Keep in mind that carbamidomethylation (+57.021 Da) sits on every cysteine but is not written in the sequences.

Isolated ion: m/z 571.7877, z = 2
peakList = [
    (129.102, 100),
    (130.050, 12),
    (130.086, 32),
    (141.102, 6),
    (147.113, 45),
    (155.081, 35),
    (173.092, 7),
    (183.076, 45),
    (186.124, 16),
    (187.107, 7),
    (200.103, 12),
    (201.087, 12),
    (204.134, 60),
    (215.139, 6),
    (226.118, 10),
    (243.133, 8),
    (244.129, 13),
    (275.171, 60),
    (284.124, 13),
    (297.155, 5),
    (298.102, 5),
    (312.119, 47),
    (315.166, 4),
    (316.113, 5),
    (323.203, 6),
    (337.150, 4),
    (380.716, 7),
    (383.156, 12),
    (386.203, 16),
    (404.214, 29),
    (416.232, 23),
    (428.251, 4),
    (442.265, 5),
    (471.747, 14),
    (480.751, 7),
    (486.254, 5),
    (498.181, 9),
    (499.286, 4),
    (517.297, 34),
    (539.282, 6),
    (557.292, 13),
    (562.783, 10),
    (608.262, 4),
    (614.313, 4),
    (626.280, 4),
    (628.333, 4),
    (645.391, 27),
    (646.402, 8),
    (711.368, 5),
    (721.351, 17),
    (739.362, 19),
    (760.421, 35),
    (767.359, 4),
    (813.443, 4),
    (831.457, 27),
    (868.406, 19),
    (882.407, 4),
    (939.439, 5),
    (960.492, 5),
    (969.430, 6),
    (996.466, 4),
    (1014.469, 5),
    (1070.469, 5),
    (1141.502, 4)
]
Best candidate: (pyro)-QAEADKLEAGK
Match confidence: 0.99
Next best: -
Elemental formula: C48H79N13O19
Monoisotopic mass: 1141.5615 Da
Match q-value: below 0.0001
Taxon: Cupriavidus metallidurans
Observed mass: 1141.561 Da
Assignments: 129.102: y1-H2O, 275.171: y3, 204.134: y2, 312.119: b3, 147.113: y1, 183.076: b2, 155.081: a2, 760.421: y7, 517.297: y5, 130.086: y1-NH3, 404.214: y4, 645.391: y6, 831.457: y8, 416.232: y8(2+), 739.362: b7, 868.406: b8, 721.351: b7-H2O, 186.124: y2-H2O, 386.203: y4-H2O, 471.747: y9-H2O(2+), 284.124: a3, 244.129: DK internal, 383.156: b4, 201.087: AE internal, 562.783: precursor-H2O(2+), 498.181: b5, 243.133: LE internal, 380.716: y7(2+), 480.751: y9(2+), 187.107: y2-NH3, 173.092: AE-CO internal, 323.203: y6(2+), 215.139: LE-CO internal, 298.102: EAD-H2O internal, 442.265: KLEA internal, 960.492: y9, 711.368: a7, 939.439: b9, 316.113: EAD internal, 486.254: DKLE internal, 813.443: y8-H2O, 428.251: ADKL internal, 315.166: ADK internal, 499.286: y5-H2O, 996.466: b10, 608.262: b6-H2O, 626.280: b6

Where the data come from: The sample was obtained from Cupriavidus metallidurans CH34. Experimental condition: medium: Tris-buffered mineral salt medium with sodium gluconate. Enzyme: trypsin. Spectra from Orbitrap Exploris 480, fragmentation method HCD.